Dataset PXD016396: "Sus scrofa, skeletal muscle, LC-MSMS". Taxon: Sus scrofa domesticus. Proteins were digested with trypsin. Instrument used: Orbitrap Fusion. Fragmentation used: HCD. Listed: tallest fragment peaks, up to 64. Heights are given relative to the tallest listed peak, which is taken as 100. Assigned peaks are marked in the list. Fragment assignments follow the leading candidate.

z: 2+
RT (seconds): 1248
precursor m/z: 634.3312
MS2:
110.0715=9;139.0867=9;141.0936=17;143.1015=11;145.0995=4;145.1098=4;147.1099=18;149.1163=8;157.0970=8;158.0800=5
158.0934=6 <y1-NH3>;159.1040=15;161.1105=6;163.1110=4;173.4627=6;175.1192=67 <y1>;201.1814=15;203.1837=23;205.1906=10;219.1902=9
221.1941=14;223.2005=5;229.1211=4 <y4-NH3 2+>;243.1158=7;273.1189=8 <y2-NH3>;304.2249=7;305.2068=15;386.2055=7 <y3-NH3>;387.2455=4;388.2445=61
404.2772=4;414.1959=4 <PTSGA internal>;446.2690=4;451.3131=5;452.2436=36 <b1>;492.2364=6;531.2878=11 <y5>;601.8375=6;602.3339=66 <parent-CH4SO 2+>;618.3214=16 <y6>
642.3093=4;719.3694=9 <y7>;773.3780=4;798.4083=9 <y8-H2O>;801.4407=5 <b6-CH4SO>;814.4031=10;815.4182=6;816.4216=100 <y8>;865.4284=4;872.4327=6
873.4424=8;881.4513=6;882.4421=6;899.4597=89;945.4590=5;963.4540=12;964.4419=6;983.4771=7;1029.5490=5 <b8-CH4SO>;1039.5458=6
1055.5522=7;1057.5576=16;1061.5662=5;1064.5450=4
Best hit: [iTRAQ8plex]-M[Oxidation]PTSGALDR, 99%
PTMs: an iTRAQ 8-plex tag on the N-terminus and oxidation on M1 | Formula: C45[13C]7H90N15[15N]O18S | Monoisotopic mass: 1266.6545 Da | Mass error: -5.2 ppm | Explained intensity: 40% | Measured neutral mass: 1266.648 Da | Cleavage: one end was not made by the enzyme | Order not shown by the fragments: G5-D8